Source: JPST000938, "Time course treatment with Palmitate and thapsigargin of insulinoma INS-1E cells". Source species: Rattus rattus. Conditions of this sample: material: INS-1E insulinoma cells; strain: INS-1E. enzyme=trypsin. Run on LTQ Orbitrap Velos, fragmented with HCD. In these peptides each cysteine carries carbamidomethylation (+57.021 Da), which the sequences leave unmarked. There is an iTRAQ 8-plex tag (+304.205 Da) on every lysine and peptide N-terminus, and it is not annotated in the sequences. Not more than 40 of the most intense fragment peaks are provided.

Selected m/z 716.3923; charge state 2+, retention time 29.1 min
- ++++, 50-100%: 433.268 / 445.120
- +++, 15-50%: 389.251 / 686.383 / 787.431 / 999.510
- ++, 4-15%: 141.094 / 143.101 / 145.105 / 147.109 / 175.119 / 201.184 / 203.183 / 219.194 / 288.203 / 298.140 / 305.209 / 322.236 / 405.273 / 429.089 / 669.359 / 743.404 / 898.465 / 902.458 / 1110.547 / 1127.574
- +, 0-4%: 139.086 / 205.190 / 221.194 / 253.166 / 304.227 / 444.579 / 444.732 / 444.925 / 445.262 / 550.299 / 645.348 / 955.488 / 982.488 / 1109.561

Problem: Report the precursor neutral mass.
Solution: Computed: 1430.770 Da. Method: (m/z − 1.00728) × 2.

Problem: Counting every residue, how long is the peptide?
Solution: Length: 10 residues.

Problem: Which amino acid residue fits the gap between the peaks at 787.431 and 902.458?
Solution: Spacing 115.027 -> aspartate (D), residue mass 115.027.

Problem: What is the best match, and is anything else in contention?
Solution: QPDTPAELRT
ID confidence: 0.99

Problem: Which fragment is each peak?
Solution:
| m/z | ion |
|---|---|
| 298.140 | int. PAE |
| 305.209 | intact tag |
| 389.251 | y3 |
| 405.273 | a1 |
| 433.268 | b1 |
| 645.348 | b3 |
| 669.359 | y6-NH3 |
| 686.383 | y6 |
| 787.431 | y7 |
| 902.458 | y8 |
| 982.488 | y9-NH3 |
| 999.510 | y9 |

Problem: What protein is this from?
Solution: Maleylacetoacetate isomerase (Gstz1, P57113, Rattus norvegicus), residues 207 to 216.

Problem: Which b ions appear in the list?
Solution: b1 and b3.